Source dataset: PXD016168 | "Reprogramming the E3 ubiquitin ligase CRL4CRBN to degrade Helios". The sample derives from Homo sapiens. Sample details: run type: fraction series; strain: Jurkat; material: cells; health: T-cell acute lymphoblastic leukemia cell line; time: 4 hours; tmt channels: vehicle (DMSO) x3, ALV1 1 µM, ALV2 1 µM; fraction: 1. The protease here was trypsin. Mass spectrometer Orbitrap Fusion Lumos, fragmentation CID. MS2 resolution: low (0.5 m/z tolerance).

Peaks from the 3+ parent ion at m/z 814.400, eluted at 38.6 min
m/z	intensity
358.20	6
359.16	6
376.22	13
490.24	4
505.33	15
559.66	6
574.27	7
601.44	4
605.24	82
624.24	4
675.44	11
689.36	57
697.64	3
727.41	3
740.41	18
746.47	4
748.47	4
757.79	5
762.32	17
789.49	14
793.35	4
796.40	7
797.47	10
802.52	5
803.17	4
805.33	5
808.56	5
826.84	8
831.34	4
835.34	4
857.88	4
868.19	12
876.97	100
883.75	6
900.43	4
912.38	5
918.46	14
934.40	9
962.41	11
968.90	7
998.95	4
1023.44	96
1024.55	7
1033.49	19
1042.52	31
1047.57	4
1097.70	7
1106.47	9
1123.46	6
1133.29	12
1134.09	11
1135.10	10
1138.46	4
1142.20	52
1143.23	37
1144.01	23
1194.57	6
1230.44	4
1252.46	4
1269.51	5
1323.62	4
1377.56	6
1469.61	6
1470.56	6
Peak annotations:
ion	m/z
y1	376.22
y2	505.33
y4	675.44
y5	789.49
y6	918.46
y7	1047.57
y8	1194.57
y9	1323.62
y10(2+)	740.41
y13(2+)	876.97
y15(2+)	998.95
y16(2+)	1042.52
b1	358.20
b3	574.27
b4	689.36
b5	746.47
b7	962.41
b9(2+)	624.24
b11(2+)	762.32
b12(2+)	826.84
b14(2+)	912.38
b15(2+)	968.90
y3-NH3	601.44
y6-H2O	900.43
y13-H2O(2+)	868.19
y14(2+) or a7	934.40
b16(2+) or y16-H2O(2+)	1033.49
Peptide call: [+229.1629]-QSEDGSEREFEENGLEK[+229.1629]
Probability: 0.99
Modified residues: a TMT 6/10/11-plex tag on the N-terminus and a TMT 6/10/11-plex tag on K17
Elemental formula: C96[13C]8H163N25[15N]2O40
Monoisotopic mass: 2440.1760 Da
Share of listed intensity explained: 46%
Cleavages seen: 15 of 16
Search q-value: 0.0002
From protein: 17S U2 SnRNP complex component HTATSF1 (HTATSF1, O43719)
Measured neutral mass: 2440.178 Da